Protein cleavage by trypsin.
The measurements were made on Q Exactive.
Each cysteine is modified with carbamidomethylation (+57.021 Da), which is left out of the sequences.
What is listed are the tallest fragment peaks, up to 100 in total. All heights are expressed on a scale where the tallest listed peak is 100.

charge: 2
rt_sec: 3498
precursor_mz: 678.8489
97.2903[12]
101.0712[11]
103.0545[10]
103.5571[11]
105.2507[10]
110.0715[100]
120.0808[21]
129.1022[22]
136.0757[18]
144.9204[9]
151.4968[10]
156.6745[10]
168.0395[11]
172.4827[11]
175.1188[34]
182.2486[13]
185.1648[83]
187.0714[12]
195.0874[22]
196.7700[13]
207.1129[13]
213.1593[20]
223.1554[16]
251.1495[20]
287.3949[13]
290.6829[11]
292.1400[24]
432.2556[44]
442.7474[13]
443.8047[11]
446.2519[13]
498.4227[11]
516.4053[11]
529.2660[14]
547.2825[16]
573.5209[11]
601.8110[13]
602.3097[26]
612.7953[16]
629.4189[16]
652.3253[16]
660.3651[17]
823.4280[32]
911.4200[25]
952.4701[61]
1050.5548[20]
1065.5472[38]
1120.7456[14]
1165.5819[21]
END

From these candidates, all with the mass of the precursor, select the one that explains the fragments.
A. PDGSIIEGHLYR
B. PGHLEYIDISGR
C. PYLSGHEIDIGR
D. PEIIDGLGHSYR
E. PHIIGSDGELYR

Best fit: B

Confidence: firm, 99%
Ions assigned:
Imm-H	110.07
y_8	952.47
y_4	432.26
y_9	1065.55
y_1	175.12
y_7	823.43
b_3	292.14
internal GH	195.09
internal HL	251.15
Imm-Y	136.08
y_6	660.37
internal HL-CO	223.16
y_5	547.28
y_10²⁺	601.81